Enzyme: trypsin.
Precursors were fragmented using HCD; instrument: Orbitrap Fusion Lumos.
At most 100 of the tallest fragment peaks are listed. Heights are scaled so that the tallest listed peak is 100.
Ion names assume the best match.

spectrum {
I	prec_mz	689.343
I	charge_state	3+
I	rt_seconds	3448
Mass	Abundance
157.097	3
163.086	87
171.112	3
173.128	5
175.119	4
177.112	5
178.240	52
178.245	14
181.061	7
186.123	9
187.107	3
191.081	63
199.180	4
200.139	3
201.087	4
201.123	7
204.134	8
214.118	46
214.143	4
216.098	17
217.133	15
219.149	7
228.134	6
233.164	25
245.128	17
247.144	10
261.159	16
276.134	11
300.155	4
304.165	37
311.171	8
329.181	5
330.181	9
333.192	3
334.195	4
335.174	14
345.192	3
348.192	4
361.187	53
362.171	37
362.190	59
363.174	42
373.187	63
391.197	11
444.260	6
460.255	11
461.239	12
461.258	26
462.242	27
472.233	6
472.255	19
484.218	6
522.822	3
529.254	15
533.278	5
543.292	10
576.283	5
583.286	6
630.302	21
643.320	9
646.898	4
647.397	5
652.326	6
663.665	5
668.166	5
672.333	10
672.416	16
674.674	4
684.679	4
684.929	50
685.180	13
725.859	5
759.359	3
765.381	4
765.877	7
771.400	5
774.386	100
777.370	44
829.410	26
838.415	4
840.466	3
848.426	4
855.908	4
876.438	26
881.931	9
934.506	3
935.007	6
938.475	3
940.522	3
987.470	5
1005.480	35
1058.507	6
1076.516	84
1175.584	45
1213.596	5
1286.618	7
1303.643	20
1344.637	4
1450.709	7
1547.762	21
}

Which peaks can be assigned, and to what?
y2 204.134, y3 335.174, y4 472.233, y5 529.254, y6 630.302, y7 777.370, y8 876.438, y9 1005.480, y10 1076.516, y11 1175.584, y12 1303.643, y12++ 652.326, y13 1450.709, y13++ 725.859, y14 1547.762, y14++ 774.386, y15++ 838.415, y16++ 881.931, y17++ 938.475, b1 191.081, b2 304.165, b3 391.197, y2-H2O 186.123, y2-NH3 187.107, y7-H2O 759.359, y9-H2O 987.470, y10-H2O 1058.507, y12-NH3 1286.618, y12-H2O++ 643.320, y14-H2O++ 765.381, y14-NH3++ 765.877, y15-H2O++ 829.410, b3-H2O 373.187, a1 163.086, int VA 171.112, int LS-CO 173.128, int QV-CO 200.139, int AE 201.087, int LS 201.123, int SQ 216.098, int PF-CO 217.133, int VF-CO 219.149, int QV 228.134, int PF 245.128, int VF 247.144, int FQ 276.134, int VAE 300.155, int LSQ-H2O 311.171, int LSQ 329.181, int VFT-H2O 330.181, int VFT 348.192, int PFQV 472.255, int PFQVA 543.292, int PFQVAE 672.333

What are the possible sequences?
[Carbamyl]-FLSQPFQVAEVFTGHMGK
Posterior probability: 0.90

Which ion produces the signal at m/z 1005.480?
m/z 1005.480 is due to y9, that is, the last 9 residues (EVFTGHMGK), charge 1+.

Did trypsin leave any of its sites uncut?
The peptide contains none.

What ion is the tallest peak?
The m/z 774.386 peak is y14++, meaning the last 14 residues (PFQVAEVFTGHMGK), charge 2+.

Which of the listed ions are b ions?
b1, b2 and b3.